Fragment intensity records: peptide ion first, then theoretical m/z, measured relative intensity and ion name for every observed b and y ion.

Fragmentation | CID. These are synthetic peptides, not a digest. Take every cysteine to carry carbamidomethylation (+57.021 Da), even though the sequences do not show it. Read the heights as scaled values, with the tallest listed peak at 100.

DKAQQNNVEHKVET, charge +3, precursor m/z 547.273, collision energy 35
222.116 [1] = b4²⁺
238.639 [1] = y4²⁺
244.129 [11] = b2
249.108 [4] = y2
286.145 [1] = b5²⁺
307.169 [13] = y5²⁺
315.166 [7] = b3
343.167 [4] = b6²⁺
348.177 [2] = y3
371.690 [5] = y6²⁺
400.188 [29] = b7²⁺
421.224 [5] = y7²⁺
443.225 [8] = b4
449.723 [30] = b8²⁺
476.271 [14] = y4
478.246 [8] = y8²⁺
571.283 [5] = b5
582.773 [8] = b10²⁺
599.297 [12] = y10²⁺
613.330 [38] = y5
646.821 [23] = b11²⁺
663.326 [22] = y11²⁺
685.326 [7] = b6
696.355 [45] = b12²⁺
698.844 [100] = y12²⁺
742.373 [53] = y6
760.876 [88] = b13²⁺
762.892 [2] = y13²⁺
799.369 [22] = b7
841.441 [9] = y7
898.438 [6] = b8
955.484 [2] = y8
1027.480 [6] = b9
1069.527 [1] = y9
1164.539 [1] = b10
1197.586 [1] = y10

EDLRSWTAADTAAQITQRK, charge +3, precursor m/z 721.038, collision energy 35
216.140 [1] = y3²⁺
245.077 [2] = b2
266.664 [1] = y4²⁺
301.151 [1] = b5²⁺
303.214 [8] = y2
323.206 [4] = y5²⁺
358.161 [1] = b3
387.235 [7] = y6²⁺
394.190 [1] = b6²⁺
422.754 [25] = y7²⁺
431.272 [12] = y3
458.272 [13] = y8²⁺
480.233 [6] = b8²⁺
508.796 [43] = y9²⁺
514.262 [16] = b4
515.751 [19] = b9²⁺
532.320 [92] = y4
566.309 [17] = y10²⁺
573.265 [10] = b10²⁺
601.294 [7] = b5
601.828 [19] = y11²⁺
623.789 [25] = b11²⁺
637.347 [20] = y12²⁺
645.404 [100] = y5
659.307 [20] = b12²⁺
687.870 [18] = y13²⁺
694.826 [27] = b13²⁺
758.855 [12] = b14²⁺
773.463 [77] = y6
780.910 [7] = y14²⁺
787.373 [21] = b6
815.397 [15] = b15²⁺
824.426 [16] = y15²⁺
844.500 [86] = y7
865.921 [12] = b16²⁺
888.421 [22] = b7
902.477 [12] = y16²⁺
915.537 [34] = y8
929.950 [5] = b17²⁺
959.458 [42] = b8
1008.001 [22] = b18²⁺
1016.532 [39] = y18²⁺
1016.585 [39] = y9
1030.495 [25] = b9
1131.612 [11] = y10
1145.522 [37] = b10
1202.649 [6] = y11
1246.570 [6] = b11
1273.686 [4] = y12
1317.607 [8] = b12
1388.644 [8] = b13
1516.703 [3] = b14
1629.787 [1] = b15

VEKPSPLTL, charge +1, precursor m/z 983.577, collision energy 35
346.234 [1] = y3
357.213 [1] = b3
443.286 [32] = y4
454.266 [1] = b4
530.318 [4] = y5
541.298 [14] = b5
627.371 [100] = y6
638.351 [1] = b6
751.435 [20] = b7
755.466 [48] = y7
852.483 [36] = b8
884.509 [3] = y8

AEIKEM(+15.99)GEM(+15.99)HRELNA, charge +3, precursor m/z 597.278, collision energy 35
201.087 [13] = b2
204.098 [7] = y2
286.158 [2] = b5²⁺
314.171 [4] = b3
317.182 [2] = y3
359.676 [1] = b6²⁺
370.196 [6] = y6²⁺
388.186 [1] = b7²⁺
442.266 [5] = b4
443.714 [18] = y7²⁺
446.225 [1] = y4
452.708 [2] = b8²⁺
508.235 [7] = y8²⁺
536.746 [4] = y9²⁺
571.309 [15] = b5
602.326 [4] = y5
610.263 [6] = y10²⁺
672.805 [6] = b11²⁺
674.785 [35] = y11²⁺
737.327 [15] = b12²⁺
738.832 [77] = y12²⁺
739.385 [77] = y6
775.365 [2] = b7
793.869 [50] = b13²⁺
795.374 [100] = y13²⁺
859.895 [5] = y14²⁺
886.420 [8] = y7
904.408 [10] = b8
1015.463 [1] = y8
1051.443 [2] = b9
1072.484 [1] = y9
1188.502 [1] = b10
1219.519 [1] = y10

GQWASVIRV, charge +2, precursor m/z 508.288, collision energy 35
186.087 [16] = b2
274.187 [23] = y2
287.190 [1] = y5²⁺
372.167 [20] = b3
387.271 [26] = y3
415.748 [17] = y7²⁺
443.204 [24] = b4
449.748 [100] = b8²⁺
479.777 [3] = y8²⁺
486.340 [14] = y4
530.236 [6] = b5
573.372 [35] = y5
629.304 [10] = b6
644.409 [37] = y6
742.388 [12] = b7
830.488 [51] = y7
898.489 [4] = b8

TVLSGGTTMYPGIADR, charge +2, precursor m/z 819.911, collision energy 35
290.146 [1] = y2
314.207 [2] = b3
361.183 [9] = y3
401.239 [2] = b4
458.261 [1] = b5
474.267 [1] = y4
515.282 [1] = b6
531.289 [3] = y5
591.285 [1] = y11²⁺
616.330 [3] = b7
619.795 [1] = y12²⁺
628.341 [100] = y6
663.311 [8] = y13²⁺
717.378 [4] = b8
719.853 [33] = y14²⁺
769.388 [1] = y15²⁺
791.405 [54] = y7
848.418 [10] = b9
922.445 [26] = y8
1011.482 [26] = b10
1023.493 [25] = y9
1108.534 [1] = b11
1124.541 [9] = y10
1165.556 [1] = b12
1181.562 [10] = y11
1238.583 [12] = y12
1278.640 [8] = b13
1325.615 [11] = y13
1349.677 [2] = b14
1438.699 [3] = y14
1464.704 [1] = b15